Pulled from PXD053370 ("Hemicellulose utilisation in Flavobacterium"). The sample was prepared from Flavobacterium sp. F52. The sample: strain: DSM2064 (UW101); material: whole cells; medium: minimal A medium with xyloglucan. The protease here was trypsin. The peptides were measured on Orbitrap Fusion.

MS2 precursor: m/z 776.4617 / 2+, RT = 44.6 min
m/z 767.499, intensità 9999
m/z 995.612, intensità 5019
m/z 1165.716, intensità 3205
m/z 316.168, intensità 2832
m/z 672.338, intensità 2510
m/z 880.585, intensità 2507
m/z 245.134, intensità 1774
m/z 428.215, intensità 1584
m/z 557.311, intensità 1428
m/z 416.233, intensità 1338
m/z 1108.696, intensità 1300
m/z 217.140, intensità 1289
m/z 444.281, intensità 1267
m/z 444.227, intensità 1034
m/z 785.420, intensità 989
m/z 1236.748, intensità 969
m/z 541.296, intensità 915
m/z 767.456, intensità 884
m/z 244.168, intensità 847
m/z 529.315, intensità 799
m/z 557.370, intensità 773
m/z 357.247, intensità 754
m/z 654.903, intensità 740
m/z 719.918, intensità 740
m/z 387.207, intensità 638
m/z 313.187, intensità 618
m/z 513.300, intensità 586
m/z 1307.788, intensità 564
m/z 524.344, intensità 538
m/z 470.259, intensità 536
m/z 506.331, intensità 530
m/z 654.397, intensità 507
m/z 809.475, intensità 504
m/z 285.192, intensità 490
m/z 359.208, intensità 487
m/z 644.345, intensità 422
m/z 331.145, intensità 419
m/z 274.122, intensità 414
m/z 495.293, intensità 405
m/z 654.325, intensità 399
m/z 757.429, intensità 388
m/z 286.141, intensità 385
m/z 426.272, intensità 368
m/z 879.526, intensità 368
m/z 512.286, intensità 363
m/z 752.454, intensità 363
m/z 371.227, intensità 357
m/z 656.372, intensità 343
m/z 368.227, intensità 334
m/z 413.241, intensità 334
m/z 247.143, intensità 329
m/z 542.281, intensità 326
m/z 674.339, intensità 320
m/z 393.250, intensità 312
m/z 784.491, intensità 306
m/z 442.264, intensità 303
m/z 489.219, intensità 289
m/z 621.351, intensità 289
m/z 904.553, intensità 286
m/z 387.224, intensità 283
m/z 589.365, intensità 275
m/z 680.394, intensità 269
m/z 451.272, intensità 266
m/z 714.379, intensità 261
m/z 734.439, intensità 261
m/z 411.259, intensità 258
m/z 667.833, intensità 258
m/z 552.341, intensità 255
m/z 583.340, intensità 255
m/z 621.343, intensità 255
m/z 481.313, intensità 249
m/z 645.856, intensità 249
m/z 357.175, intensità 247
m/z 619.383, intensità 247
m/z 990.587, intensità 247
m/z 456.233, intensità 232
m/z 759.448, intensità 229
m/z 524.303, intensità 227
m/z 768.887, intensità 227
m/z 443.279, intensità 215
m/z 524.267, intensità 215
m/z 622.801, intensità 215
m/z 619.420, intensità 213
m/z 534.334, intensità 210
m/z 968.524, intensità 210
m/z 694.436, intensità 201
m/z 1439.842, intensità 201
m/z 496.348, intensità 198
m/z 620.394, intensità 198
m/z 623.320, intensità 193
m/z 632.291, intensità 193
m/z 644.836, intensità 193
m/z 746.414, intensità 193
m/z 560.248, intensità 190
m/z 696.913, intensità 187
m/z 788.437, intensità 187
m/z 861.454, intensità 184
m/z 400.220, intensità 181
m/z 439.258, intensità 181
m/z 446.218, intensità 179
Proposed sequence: IMAAGLDIPLLSIPK
Reliability: near certain
PTMs: none; Formula: C72H126N16O19S; Theoretical neutral mass: 1550.9106 Da; Precursor mass error: -1.1 ppm; Explained intensity: 70%; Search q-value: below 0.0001; Neutral mass: 1550.909 Da
Peak annotations:
y7: 767.499
y9: 995.612
y11: 1165.716
b3: 316.168
b7: 672.338
y8: 880.585
b2: 245.134
b6: 557.311
a5: 416.233
y10: 1108.696
y4: 444.281
b5: 444.227
b8: 785.420
y12: 1236.748
p-H2O++: 767.456
y2: 244.168
a6: 529.315
y5: 557.370
y3: 357.247
y13++ 13C: 654.903
y14++: 719.918
b4: 387.207
int. AAGL: 313.187
y13: 1307.788
int. PLLSI: 524.344
y13++: 654.397
a4: 359.208
a7: 644.345
int. MAAG: 331.145
int. MAA: 274.122
b7-H2O: 654.325
a8: 757.429
int. GLD: 286.141
y4-H2O: 426.272
int. PLLS: 411.259
int. AGLD: 357.175